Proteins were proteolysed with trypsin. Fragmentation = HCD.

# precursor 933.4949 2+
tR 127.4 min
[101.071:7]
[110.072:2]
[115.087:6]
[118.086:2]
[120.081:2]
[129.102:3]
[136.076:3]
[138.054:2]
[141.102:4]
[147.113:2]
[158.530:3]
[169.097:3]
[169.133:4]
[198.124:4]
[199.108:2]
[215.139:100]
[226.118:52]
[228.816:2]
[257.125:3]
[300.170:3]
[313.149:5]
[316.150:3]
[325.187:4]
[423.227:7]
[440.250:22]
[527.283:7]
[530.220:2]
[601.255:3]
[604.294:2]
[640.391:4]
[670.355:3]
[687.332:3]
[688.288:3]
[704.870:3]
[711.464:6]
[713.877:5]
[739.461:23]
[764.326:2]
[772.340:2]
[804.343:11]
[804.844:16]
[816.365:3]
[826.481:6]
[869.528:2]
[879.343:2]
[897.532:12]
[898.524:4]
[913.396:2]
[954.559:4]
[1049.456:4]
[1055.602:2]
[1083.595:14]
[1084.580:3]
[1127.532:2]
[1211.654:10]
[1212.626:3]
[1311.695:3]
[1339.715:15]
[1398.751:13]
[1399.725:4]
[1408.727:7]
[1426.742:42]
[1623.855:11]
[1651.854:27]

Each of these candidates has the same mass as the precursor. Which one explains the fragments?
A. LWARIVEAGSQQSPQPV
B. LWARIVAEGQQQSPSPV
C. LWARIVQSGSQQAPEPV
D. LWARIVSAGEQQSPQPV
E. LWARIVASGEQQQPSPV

Best fit: D
Counting the matched b and y ions gives 15 for A, 7 for B, 8 for C, 17 for D and 14 for E.

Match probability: 99%
Annotated peaks:
101.071 Q immonium
118.086 y1
198.124 int(PQ-CO)
215.139 y2
226.118 int(PQ)
257.125 int(QQ)
300.170 b2
313.149 int(QSP)
325.187 y3-H2O
423.227 y4-NH3
440.250 y4
527.283 y5
640.391 b5
670.355 b12²⁺
704.870 b13-H2O²⁺
711.464 a6
713.877 b13²⁺
739.461 b6
897.532 b8
954.559 b9
1055.602 a10
1083.595 b10
1127.532 y11
1211.654 b11
1339.715 b12
1398.751 a13
1408.727 b13-H2O
1426.742 b13
1623.855 a15
1651.854 b15